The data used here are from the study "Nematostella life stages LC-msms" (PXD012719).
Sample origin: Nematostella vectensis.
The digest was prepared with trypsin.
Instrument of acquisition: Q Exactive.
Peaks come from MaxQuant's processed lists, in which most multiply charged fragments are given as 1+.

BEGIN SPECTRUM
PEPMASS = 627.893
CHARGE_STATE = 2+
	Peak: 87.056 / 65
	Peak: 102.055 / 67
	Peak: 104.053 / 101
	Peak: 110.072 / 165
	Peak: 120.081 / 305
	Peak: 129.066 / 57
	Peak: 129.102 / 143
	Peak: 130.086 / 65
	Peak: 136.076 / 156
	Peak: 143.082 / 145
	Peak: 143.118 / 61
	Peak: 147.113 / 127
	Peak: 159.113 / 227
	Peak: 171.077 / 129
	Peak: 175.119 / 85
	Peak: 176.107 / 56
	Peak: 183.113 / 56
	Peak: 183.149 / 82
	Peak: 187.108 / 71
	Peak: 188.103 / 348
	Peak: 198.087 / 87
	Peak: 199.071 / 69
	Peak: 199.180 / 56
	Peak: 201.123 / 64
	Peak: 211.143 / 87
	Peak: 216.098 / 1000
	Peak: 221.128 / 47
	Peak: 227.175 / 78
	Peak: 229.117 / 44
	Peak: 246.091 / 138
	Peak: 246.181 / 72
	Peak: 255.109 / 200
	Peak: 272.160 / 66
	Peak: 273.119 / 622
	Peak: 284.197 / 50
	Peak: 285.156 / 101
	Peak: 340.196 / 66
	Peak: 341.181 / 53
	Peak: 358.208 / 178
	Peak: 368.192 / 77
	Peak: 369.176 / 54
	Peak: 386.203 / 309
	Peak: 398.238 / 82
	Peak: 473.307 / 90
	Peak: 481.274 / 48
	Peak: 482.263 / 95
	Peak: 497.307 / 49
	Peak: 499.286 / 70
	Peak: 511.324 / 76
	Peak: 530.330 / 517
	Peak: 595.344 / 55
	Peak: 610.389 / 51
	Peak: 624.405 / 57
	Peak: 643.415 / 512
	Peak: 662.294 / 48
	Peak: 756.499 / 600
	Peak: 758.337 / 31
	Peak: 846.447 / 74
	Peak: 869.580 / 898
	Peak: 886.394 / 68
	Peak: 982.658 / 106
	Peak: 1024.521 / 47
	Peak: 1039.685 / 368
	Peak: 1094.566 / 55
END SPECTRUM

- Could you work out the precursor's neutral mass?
  Neutral mass: 1253.771 Da; formula: (m/z − 1.00728) × 2.

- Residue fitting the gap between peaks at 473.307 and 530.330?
  The interval measures 57.023 and matches glycine (G), residue mass 57.021.

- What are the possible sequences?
  1. NTGIIILGGGLVK: 99%

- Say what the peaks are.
  y1 (147.113), y2 (246.181), y5 (473.307), y6 (530.330), y7 (643.415), y8 (756.499), y9 (869.580), y10 (982.658), y11 (1039.685), b2 (216.098), b3 (273.119), b4 (386.203), b5 (499.286), y1-18 (129.102), y1-17 (130.086), b2-18 (198.087), b2-17 (199.071), b3-18 (255.109), b4-18 (368.192), b4-17 (369.176), b5-18 (481.274), b5-17 (482.263), b6-17 (595.344), a1 (87.056), a2 (188.103), a4 (358.208), II-28 internal (199.180), II internal (227.175), TGI internal (272.160), GII internal (284.197), LGGG internal (285.156)

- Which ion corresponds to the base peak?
  The ion b2 accounts for m/z 216.098: the first 2 residues (NT), charge 1+.

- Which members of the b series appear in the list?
  b2, b3, b4 and b5.